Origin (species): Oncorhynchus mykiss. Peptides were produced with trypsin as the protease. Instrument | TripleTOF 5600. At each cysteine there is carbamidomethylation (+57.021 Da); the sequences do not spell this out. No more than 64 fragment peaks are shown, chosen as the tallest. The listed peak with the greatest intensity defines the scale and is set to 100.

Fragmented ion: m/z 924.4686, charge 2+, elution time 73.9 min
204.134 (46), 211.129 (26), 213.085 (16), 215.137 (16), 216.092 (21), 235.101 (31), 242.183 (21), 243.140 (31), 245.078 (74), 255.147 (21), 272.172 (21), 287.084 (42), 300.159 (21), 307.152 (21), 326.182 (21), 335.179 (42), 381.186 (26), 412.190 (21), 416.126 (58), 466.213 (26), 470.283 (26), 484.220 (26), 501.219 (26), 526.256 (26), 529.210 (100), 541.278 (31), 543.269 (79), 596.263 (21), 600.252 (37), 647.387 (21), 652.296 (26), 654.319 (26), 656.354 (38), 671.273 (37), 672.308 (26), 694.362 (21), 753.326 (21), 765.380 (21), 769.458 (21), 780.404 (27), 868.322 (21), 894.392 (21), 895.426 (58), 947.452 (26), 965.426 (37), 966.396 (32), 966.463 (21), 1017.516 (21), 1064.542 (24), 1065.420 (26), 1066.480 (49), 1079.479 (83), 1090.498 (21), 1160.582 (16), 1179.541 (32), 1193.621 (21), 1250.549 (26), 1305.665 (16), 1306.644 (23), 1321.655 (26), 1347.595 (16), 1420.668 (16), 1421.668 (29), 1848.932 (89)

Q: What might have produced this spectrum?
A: GELKDLLNAELGEMMGK
How sure: 0.99

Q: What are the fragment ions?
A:
- 204.134: y2 +GK
- 335.179: y3 +M
- 466.213: y4 +M
- 894.392: y8
- 965.426: y9 +A
- 1079.479: y10 +N
- 1305.665: y12 +LL
- 1420.668: y13 +D
- 300.159: b3 +GEL
- 543.269: b5 +KD
- 656.354: b6 +L
- 769.458: b7 +L
- 526.256: b5-NH3

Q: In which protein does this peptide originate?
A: Protein S100 (S10I, C1BHX3), residues 31 to 47.

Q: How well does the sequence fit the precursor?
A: The theoretical value, m/z 924.4657, yields a relative error of +3.1 ppm.